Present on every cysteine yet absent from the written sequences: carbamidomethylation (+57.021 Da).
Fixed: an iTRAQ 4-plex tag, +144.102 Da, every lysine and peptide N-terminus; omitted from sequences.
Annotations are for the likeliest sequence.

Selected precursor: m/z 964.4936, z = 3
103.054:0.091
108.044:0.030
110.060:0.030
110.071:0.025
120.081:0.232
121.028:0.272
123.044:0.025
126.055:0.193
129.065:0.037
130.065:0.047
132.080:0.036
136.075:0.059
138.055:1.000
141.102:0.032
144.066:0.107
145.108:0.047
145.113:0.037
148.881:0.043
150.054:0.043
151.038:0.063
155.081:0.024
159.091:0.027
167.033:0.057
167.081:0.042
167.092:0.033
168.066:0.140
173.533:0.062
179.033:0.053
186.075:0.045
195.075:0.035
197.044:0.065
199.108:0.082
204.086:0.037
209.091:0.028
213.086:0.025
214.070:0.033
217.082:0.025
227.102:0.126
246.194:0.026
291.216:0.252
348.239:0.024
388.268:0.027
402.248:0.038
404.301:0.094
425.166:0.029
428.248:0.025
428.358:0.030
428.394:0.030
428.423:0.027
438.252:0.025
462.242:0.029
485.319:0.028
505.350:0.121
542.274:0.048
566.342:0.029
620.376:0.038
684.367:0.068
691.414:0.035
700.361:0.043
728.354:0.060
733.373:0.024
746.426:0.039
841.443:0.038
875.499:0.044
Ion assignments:
mz,ion
120.081,immonium F
136.075,immonium Y
159.091,immonium W
291.216,y1
404.301,y2
438.252,y7++
505.350,y3
542.274,b3
620.376,y4
691.414,y5
700.361,a4
728.354,b4
841.443,b5
875.499,y7
Suggested sequence: YSFWLTTIPEQSFQGSPSADTLK (90%)
Mods: only the fixed ones
Formula: C128[13C]6H199N29[15N]2O40
Precursor mass error: -1.5 ppm
Matched intensity: 24%
Backbone bonds with an ion: 9 of 22
From protein: Collagen alpha-2(IV) chain (COL4A2, P08572)
Protein's organism: Homo sapiens
Precursor neutral mass: 2890.459 Da

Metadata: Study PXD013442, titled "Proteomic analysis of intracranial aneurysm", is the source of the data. Taxon: Homo sapiens. Sample conditions: material: brain vessel tissue; groups in itraq mix: control and three intracranial aneurysm subgroups (pooled). Proteolysis: trypsin. The measurements used LTQ Orbitrap as the mass spectrometer and HCD for fragmentation.